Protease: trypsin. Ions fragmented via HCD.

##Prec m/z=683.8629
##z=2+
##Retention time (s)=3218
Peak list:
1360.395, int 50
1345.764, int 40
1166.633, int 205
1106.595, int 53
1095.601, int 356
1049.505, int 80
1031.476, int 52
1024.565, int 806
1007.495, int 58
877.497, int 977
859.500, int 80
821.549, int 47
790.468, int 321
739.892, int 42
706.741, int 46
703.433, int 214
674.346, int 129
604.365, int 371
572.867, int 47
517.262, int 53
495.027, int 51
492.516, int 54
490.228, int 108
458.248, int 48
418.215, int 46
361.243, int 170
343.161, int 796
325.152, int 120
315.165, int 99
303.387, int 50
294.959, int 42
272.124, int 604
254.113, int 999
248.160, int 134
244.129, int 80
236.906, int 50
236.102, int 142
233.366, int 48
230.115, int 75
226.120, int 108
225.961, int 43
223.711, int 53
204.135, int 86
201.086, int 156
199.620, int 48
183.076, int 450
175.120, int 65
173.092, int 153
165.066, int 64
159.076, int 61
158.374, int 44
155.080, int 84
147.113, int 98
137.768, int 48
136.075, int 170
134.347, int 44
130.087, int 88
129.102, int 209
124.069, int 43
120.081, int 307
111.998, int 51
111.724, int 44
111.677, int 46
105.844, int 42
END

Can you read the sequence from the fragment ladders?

The precursor, m/z 683.8629 with charge state 2+, has neutral mass 1365.711 Da.

Reading from the C-terminal end, the y series starts at water plus a proton (19.018):
y1 147.113: +128.095 = K
y2 248.160: +101.047 = T
y3 361.243: +113.083 = L/I
y? 604.365: +243.122 = a gap consistent with D + K, or R + S
y? 703.433: +99.068 = V
y? 790.468: +87.035 = S
y? 877.497: +87.029 = S
y? 1024.565: +147.068 = F
y? 1095.601: +71.036 = A
y? 1166.633: +71.032 = A
Step from the last y ion to MH+: 200.09 = a gap consistent with A + E

Reading the b ions from the N-terminus, with a proton (1.007) as the start:
b2 201.086: +200.079 = a gap consistent with A + E
b3 272.124: +71.038 = A
b4 343.161: +71.037 = A
b5 490.228: +147.067 = F

From these steps alone: [200.079]AAFSSV[243.122]LTK. Leu and Ile weigh the same, so both are written L.

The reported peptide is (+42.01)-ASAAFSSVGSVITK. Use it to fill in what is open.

(+42.01)-AS accounts for the 200.079 gap (calc. 200.080).
GSV accounts for the 243.122 gap (calc. 243.122).
Total: 1365.714 Da calculated, 1365.711 Da from the precursor.

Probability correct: 99%
Interpreted peaks: [(120.08, "F immonium"), (129.10, "y1-H2O"), (130.09, "y1-NH3"), (147.11, "y1"), (159.08, "int. SA"), (173.09, "a2"), (183.08, "b2-H2O"), (201.09, "b2"), (230.12, "int. SAA"), (244.13, "a3"), (248.16, "y2"), (254.11, "b3-H2O"), (272.12, "b3"), (315.17, "a4"), (325.15, "b4-H2O"), (343.16, "b4"), (361.24, "y3"), (490.23, "b5"), (604.37, "y6"), (703.43, "y7"), (790.47, "y8"), (877.50, "y9"), (1024.57, "y10"), (1095.60, "y11"), (1166.63, "y12")]